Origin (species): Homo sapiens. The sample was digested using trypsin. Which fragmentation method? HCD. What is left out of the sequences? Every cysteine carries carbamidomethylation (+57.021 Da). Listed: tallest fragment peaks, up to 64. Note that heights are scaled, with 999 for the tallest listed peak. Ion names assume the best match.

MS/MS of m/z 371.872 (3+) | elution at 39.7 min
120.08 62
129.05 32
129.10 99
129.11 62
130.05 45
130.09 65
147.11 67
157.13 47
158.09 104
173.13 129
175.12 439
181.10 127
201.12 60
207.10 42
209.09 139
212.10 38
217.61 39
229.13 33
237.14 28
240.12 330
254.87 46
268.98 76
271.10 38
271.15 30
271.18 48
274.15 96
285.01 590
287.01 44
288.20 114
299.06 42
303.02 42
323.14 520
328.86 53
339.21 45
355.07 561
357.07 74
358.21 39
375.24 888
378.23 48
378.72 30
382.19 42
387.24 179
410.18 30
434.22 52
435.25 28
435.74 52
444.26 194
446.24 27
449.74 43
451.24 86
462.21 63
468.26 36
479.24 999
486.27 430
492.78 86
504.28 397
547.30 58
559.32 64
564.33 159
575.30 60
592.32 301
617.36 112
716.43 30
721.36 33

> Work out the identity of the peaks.
y1 = 175.12; y2 = 288.20; y3 = 375.24; y4 = 504.28; y5 = 617.36; y6^2 = 387.24; y7^2 = 444.26; y8^2 = 492.78; y8^3 = 328.86; y1-NH3 = 158.09; y2-NH3 = 271.18; y3-NH3 = 358.21; y4-H2O = 486.27; y6-H2O^2 = 378.23; y6-NH3^2 = 378.72; y7-H2O^2 = 435.25; y7-NH3^2 = 435.74; b2-H2O = 209.09; b3-H2O = 323.14; b4-H2O = 479.24; b4-H2O^2 = 240.12; b5-H2O = 592.32; b6-H2O = 721.36; int(SL-CO) = 173.13; int(SL) = 201.12; int(PN) = 212.10; int(NR) = 271.15; R immonium = 129.11

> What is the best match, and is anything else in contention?
EPNRLESLR, probability 99%